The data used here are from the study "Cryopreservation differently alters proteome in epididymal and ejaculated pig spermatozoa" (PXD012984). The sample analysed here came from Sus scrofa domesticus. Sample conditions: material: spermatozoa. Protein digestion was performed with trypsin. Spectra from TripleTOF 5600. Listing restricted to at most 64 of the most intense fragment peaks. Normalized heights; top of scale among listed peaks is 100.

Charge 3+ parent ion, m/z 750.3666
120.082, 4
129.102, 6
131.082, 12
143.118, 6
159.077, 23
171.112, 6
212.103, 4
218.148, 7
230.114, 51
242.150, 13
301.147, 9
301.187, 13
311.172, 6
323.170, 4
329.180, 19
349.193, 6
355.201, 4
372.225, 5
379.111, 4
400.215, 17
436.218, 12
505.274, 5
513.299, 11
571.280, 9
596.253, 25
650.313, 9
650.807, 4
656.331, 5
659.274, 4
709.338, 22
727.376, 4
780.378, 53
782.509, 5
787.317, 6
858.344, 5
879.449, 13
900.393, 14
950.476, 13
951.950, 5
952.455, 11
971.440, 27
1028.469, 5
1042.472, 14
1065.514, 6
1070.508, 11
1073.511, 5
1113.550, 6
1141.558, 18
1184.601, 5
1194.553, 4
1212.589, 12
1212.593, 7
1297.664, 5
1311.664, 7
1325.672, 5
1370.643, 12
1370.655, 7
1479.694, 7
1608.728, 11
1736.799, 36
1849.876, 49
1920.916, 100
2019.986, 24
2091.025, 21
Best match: SAAVALQEEREDAVALC(+57.02)SMAK, high
Mods: carbamidomethylation on C17; Explained intensity: 75%; Backbone bonds with an ion: 17 of 20; Organism: Sus scrofa
Ion assignments:
218.148,y2 +AK
349.193,y3 +M
436.218,y4 +S
596.253,y5 +C(+57.02)
709.338,y6 +L
780.378,y7 +A
879.449,y8 +V
950.476,y9 +A
1065.514,y10 +D
1194.553,y11 +E
1479.694,y13 +ER
1608.728,y14 +E
1736.799,y15 +Q
1849.876,y16 +L
1920.916,y17 +A
2019.986,y18 +V
2091.025,y19 +A
159.077,b2 +SA
230.114,b3 +A
329.180,b4 +V
400.215,b5 +A
513.299,b6 +L
1184.601,b11
650.313,b12++ +D
1370.655,b13 +A
129.102,y1-H2O
951.950,y17-H2O++
952.455,y17-NH3++
212.103,b3-H2O
311.172,b4-H2O
131.082,a2
301.187,a4
372.225,a5
143.118,AV-CO internal
171.112,AV internal
242.150,LQ internal
379.111,C(+57.02)SM internal